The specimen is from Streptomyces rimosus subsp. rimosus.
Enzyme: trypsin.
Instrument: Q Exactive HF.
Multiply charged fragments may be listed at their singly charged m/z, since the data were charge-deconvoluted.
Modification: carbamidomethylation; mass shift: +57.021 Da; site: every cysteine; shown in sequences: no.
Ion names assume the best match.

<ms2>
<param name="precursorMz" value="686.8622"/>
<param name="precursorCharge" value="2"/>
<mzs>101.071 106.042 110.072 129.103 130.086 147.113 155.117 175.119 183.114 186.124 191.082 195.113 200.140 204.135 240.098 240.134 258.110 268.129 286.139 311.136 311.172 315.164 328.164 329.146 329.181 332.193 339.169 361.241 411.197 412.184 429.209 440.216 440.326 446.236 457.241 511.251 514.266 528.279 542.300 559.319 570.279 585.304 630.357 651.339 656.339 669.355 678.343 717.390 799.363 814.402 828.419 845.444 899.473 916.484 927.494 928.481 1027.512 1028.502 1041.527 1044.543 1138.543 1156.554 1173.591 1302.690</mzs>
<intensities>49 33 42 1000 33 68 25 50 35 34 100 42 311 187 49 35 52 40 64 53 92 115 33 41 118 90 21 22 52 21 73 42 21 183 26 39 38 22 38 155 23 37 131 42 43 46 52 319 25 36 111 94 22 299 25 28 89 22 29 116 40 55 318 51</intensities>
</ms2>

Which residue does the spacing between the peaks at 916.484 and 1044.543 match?
The difference is 128.059, which corresponds to glutamine (Q), residue mass 128.059.

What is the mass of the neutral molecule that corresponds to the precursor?
M = (m/z − 1.00728) × 2 = 1371.710 Da.

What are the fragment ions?
mz,ion
101.071,Imm-Q
129.103,y_1-H2O
130.086,y_1-NH3
147.113,y_1
183.114,b_2-NH3
186.124,y_2-H2O
200.140,b_2
204.135,y_2
240.098,int(EQ-H2O)
258.110,int(EQ)
311.136,int(EQA-H2O)
311.172,b_3-H2O
315.164,y_3-NH3
328.164,int(QAQ)
329.146,int(EQA)
329.181,b_3
332.193,y_3
429.209,y_4-NH3
440.216,b_4-NH3
446.236,y_4
457.241,b_4
511.251,b_5-NH3
514.266,y_10-NH3²⁺
528.279,b_5
542.300,y_5-NH3
559.319,y_5
585.304,b_11²⁺
630.357,y_6
651.339,y_12²⁺
656.339,b_6
678.343,prec-NH3²⁺
717.390,y_7
814.402,b_8
828.419,y_8-NH3
845.444,y_8
916.484,y_9
927.494,b_9
1027.512,y_10-NH3
1041.527,b_10
1044.543,y_10
1156.554,y_11-NH3
1173.591,y_11

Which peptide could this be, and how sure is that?
- AKEQAQSALNQGK (confident, 99%)

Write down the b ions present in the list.
b2, b3, b4, b5, b6, b8, b9, b10 and b11.

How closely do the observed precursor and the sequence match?
theoretical_mz=686.8626; error=-0.6 ppm.